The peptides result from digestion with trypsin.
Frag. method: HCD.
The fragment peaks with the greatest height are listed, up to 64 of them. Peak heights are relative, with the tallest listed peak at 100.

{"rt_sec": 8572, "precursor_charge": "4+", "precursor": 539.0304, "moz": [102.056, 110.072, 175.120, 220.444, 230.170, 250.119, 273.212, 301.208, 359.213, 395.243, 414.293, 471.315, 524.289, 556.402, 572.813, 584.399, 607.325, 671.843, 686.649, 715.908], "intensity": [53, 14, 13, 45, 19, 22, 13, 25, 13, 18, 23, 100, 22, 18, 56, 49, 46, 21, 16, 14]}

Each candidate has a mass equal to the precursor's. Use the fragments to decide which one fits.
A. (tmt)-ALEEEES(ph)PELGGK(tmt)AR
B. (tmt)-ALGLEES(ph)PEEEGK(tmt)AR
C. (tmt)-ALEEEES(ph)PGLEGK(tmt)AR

The answer is B. How many b and y ions does each candidate match? 3 for A, 8 for B and 4 for C.

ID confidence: near certain, 99%
Labelled peaks: 102.06: imm E; 175.12: y1; 230.17: intact tag; 273.21: a1; 301.21: b1; 395.24: y5++; 414.29: b2; 471.32: b3; 524.29: y7++; 556.40: a4; 572.81: y8++; 584.40: b4; 607.33: y9-H3PO4++; 671.84: y10-H3PO4++